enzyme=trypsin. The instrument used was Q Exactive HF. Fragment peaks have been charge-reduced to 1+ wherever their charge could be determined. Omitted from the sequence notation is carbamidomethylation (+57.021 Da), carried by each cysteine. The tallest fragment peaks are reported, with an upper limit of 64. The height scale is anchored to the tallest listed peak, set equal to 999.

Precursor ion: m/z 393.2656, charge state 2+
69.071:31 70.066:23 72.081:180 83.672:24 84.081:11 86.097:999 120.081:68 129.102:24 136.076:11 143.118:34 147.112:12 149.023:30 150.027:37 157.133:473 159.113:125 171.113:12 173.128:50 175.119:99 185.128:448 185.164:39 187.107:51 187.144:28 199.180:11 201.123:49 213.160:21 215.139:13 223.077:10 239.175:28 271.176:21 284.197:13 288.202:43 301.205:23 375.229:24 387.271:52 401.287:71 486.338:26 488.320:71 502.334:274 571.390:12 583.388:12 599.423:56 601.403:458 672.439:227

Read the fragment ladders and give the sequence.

Converting the precursor at m/z 393.2656 (2+) to neutral mass gives 784.517 Da.

y series, read from the C-terminus, beginning at water plus a proton (19.018):
y1 175.119: +156.101 = R
y2 288.202: +113.083 = L/I
y3 401.287: +113.085 = L/I
y4 502.334: +101.047 = T
y5 601.403: +99.069 = V
y6 672.439: +71.036 = A
The gap from the last y ion to the whole peptide (MH+) is 113.08, which corresponds to L/I

Series: b; read from: N-terminus; start: a proton (1.007):
b2 185.128: +184.121 = possibly A + L/I (order not shown)
b3 284.197: +99.069 = V

It matches IAVTLLR, which is 784.517 Da by calculation. Note that the steps do not separate L from I.

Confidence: fairly high, 95%
Fragment ions:
ion	m/z
immonium V	72.081
immonium L/I	86.097
internal AV-CO	143.118
a2	157.133
internal AV	171.113
internal VT-CO	173.128
y1	175.119
b2	185.128
internal TL-CO	187.144
internal VT	201.123
internal TL	215.139
y2-NH3	271.176
b3	284.197
y2	288.202
y5++	301.205
y3	401.287
y4	502.334
y5-H2O	583.388
y5	601.403
y6	672.439